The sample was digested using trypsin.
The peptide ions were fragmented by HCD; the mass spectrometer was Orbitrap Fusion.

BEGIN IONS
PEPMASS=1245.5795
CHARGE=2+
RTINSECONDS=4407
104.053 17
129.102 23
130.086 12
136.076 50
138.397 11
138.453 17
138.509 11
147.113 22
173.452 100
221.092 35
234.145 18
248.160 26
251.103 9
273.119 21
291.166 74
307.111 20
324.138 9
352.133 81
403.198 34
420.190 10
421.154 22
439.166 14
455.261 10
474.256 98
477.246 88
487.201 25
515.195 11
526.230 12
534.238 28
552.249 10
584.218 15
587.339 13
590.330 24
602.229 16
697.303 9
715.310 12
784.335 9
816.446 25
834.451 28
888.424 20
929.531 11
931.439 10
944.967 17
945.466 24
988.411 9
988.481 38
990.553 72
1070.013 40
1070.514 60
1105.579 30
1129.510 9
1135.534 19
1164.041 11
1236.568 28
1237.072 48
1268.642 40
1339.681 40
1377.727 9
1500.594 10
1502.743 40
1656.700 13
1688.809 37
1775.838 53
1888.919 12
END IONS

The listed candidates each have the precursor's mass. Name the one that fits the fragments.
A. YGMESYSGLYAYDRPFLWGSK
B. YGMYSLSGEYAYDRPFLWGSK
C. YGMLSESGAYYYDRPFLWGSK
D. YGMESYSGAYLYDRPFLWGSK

YGMYSLSGEYAYDRPFLWGSK, choice B.

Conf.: confident, 99%
Ion assignments: [(477.246, "y4"), (352.133, "b3"), (291.166, "y3"), (990.553, "y8"), (1070.514, "y18^2 M+1"), (1775.838, "y15"), (136.076, "Y immonium"), (1237.072, "precursor-17^2"), (1268.642, "y10"), (1070.013, "y18^2"), (1502.743, "y12"), (1339.681, "y11"), (988.481, "y17^2"), (1688.809, "y14"), (221.092, "b2"), (1105.579, "y9"), (834.451, "y7"), (1236.568, "precursor-18^2"), (487.201, "a4"), (816.446, "y7-18"), (590.330, "y5"), (945.466, "y16^2 M+1"), (129.102, "y1-18"), (147.113, "y1"), (888.424, "y15^2"), (1135.534, "y19^2"), (234.145, "y2"), (104.053, "M immonium"), (944.967, "y16^2"), (602.229, "b5"), (584.218, "b5-18"), (439.166, "GMYS internal"), (1656.700, "b14"), (130.086, "y1-17"), (1888.919, "y16"), (715.310, "b6"), (1164.041, "y20^2"), (515.195, "b4"), (1500.594, "b13"), (324.138, "a3"), (251.103, "YS internal"), (784.335, "b7-18"), (697.303, "b6-18"), (988.411, "b9")]